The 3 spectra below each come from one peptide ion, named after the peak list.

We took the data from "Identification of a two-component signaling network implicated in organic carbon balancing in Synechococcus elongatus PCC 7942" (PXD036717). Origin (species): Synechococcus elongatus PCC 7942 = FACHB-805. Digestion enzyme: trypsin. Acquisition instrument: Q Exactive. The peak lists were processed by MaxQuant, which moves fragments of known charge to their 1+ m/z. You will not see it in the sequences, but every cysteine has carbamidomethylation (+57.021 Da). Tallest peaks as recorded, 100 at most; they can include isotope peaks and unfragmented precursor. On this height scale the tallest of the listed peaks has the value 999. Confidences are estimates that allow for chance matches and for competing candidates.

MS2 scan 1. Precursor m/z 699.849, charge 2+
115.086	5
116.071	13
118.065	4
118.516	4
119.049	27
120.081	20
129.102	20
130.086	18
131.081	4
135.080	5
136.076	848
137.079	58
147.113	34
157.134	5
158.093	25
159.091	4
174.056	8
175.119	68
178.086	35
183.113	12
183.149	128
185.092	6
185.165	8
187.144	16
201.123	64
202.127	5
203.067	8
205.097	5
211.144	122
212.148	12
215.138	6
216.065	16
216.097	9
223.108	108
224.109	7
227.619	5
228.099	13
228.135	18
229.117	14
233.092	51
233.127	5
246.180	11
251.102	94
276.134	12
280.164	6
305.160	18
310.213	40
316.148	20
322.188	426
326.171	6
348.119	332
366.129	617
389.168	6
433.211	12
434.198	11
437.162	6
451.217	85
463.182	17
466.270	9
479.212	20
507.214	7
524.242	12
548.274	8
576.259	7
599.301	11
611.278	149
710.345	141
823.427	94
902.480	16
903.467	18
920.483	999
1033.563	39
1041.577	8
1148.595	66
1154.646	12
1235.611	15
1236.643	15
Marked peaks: 120.081 (immonium F) | 136.076 (immonium Y) | 137.079 (immonium Y 13C) | 158.093 (y(1)-NH3) | 175.119 (y(1)) | 183.149 (int(LP-CO)) | 201.123 (int(DL-CO)) | 202.127 (int(DL-CO) 13C) | 203.067 (int(SD)) | 211.144 (int(LP)) | 212.148 (int(LP) 13C) | 223.108 (a(2)) | 224.109 (a(2) 13C) | 229.117 (int(DL)) | 233.092 (b(2)-H2O) | 251.102 (b(2)) | 305.160 (y(2)-NH3) | 310.213 (int(PLV)) | 316.148 (int(SDL)) | 322.188 (y(2)) | 326.171 (int(DLP)) | 348.119 (b(3)-H2O) | 366.129 (b(3)) | 389.168 (int(VSSD)) | 451.217 (a(4)) | 479.212 (b(4)) | 507.214 (y(4)-NH3) | 524.242 (y(4)) | 599.301 (int(PLVSSD)) | 611.278 (y(5)) | 710.345 (y(6)) | 823.427 (y(7)) | 902.480 (y(8)-H2O) | 920.483 (y(8)) | 1033.563 (y(9)) | 1148.595 (y(10))
Putative peptide: YSDLPLVSSDFR (very high)
Molecular formula: C63H95N15O21

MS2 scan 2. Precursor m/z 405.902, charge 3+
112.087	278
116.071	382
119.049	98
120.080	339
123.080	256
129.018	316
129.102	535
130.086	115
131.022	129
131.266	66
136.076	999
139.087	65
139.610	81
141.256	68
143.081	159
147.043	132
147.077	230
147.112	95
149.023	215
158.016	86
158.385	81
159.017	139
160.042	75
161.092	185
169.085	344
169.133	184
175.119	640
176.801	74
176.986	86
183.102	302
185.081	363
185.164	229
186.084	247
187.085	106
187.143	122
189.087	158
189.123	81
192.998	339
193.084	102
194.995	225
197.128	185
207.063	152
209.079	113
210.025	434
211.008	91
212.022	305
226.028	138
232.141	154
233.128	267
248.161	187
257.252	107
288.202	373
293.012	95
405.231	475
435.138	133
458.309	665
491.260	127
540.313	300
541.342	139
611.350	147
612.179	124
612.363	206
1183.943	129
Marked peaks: 112.087 (immonium R-NH3) | 175.119 (y(1)) | 288.202 (y(2)) | 458.309 (y(4)) | 540.313 (b(6)) | 541.342 (y(5)-CH4SO) | 611.350 (b(7))
Putative peptide: KPVSGAAM[+15.9949]GLIR (high)
Molecular formula: C52H94N16O15S

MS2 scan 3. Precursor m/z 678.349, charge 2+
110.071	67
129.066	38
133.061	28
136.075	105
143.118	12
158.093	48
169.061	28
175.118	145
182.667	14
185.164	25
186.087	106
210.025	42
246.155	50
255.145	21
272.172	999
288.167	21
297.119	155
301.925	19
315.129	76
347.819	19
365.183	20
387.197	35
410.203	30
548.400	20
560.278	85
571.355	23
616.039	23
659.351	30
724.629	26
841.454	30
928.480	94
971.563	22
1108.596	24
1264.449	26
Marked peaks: 158.093 (y(1)-NH3) | 169.061 (b(2)-H2O) | 175.118 (y(1)) | 186.087 (int(GQ)) | 255.145 (y(2)-NH3) | 272.172 (y(2)) | 297.119 (b(3)-H2O) | 315.129 (b(3)) | 387.197 (y(3)) | 410.203 (b(4)-H2O) | 841.454 (y(7)) | 928.480 (y(8))
Putative peptide: EGQLSQQVVDPR (very high)
Molecular formula: C56H94N18O21